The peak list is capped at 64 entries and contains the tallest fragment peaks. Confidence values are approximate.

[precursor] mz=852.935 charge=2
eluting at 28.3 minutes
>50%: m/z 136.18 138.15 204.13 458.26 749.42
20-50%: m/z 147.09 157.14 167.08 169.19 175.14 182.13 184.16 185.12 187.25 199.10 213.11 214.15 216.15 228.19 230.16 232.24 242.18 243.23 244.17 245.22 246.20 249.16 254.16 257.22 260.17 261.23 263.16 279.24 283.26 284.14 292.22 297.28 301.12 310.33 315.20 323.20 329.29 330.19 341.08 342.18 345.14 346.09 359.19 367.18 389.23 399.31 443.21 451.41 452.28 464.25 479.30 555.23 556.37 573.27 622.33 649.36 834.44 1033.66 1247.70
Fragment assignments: 175.14 (y1 +R), 749.42 (y7), 1033.66 (y9 +FH), 260.17 (b2 +QM), 359.19 (b3 +V), 573.27 (b5 +VD), 157.14 (y1-H2O), 257.22 (y2-NH3), 242.18 (b2-H2O), 341.08 (b3-H2O), 555.23 (b5-H2O), 232.24 (a2), 458.26 (y4 or b4), 1247.70 (y11 or b11)
Hits:
- QMVVDVFHPGHPSVR 99%
Modified residues: none | Elemental formula: C76H117N23O20S | Intensity explained: 27% | Cleavages seen: 6 of 14 | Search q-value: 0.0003 | Protein's organism: Apis mellifera | Measured neutral mass: 1703.855 Da | Order not fixed by the main ion series: Q1-M2, V4-D5, F7-H8, P9-V14

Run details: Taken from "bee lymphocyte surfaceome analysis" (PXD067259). The specimen is from Apis mellifera. The study maps the cell surface proteome (surfaceome) of honey bee hemocytes to catalogue proteins that mediate immune cell interactions. Hemocytes were shaved with trypsin to release surface peptides, which were analysed by shotgun proteomics alongside transcriptomics. Recorded for this sample: material: hemocytes; extract: cell-surface tryptic shaving peptides. Proteins were subjected to digestion with trypsin. Mass spectrometer Orbitrap Exploris 240, fragmentation HCD. Fragment masses are of low resolution, good to about 0.5 m/z.